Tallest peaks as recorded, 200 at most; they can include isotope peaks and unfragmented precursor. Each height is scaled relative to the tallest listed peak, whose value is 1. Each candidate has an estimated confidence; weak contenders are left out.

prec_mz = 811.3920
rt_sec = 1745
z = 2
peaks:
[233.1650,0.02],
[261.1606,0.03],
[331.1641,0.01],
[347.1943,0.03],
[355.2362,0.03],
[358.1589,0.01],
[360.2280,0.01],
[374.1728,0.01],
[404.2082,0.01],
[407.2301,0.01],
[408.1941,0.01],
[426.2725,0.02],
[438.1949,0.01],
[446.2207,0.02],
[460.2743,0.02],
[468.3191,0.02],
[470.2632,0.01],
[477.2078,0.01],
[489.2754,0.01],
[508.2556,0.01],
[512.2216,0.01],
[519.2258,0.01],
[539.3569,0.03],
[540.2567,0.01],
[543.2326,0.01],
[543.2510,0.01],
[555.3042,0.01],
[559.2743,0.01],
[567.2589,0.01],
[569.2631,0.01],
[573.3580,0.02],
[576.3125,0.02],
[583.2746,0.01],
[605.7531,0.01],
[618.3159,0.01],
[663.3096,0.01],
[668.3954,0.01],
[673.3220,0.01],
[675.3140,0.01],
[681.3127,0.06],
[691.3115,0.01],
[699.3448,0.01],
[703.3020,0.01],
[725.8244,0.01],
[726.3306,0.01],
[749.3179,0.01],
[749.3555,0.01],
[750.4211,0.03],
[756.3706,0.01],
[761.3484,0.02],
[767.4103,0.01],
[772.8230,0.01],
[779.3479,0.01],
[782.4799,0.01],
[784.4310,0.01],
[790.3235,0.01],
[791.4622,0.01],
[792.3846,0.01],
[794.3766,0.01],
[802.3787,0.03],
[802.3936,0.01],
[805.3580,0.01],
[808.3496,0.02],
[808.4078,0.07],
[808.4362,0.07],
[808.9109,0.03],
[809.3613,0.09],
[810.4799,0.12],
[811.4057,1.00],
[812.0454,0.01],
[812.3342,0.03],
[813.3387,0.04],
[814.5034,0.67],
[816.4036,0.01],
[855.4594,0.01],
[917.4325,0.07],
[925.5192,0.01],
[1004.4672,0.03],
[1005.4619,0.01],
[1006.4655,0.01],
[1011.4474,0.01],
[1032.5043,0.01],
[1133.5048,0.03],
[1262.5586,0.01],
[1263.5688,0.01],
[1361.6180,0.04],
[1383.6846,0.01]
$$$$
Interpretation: FIVEESPEDADSKR (confidence 99%)
Mods: none | Molecular formula: C69H108N18O27 | Calculated monoisotopic mass: 1620.7631 Da | Precursor mass error: +3.9 ppm | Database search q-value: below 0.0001 | Order not fixed by the main ion series: F1-I2, E8-D9, A10-R14
Assignments: y5 (576.3125); y8 +PED (917.4325); y9 +S (1004.4672); y10 +E (1133.5048); y10++ (567.2589); y11 +E (1262.5586); y12 +V (1361.6180); y12++ (681.3127); b2 +FI (261.1606); b3 +V (360.2280); b4 +E (489.2754); b5 +E (618.3159); b7 +SP (802.3936); y6-H2O (673.3220); a2 (233.1650); p-H2O++ (802.3787); DSK internal (331.1641); VEE internal (358.1589); y9 isotope (1005.4619); y11 isotope (1263.5688)

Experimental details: The sample originates from Arabidopsis thaliana. Recorded for this sample: extract: IgG bead affinity purification, in-gel tryptic digest. Enzyme: trypsin. MS used: maXis.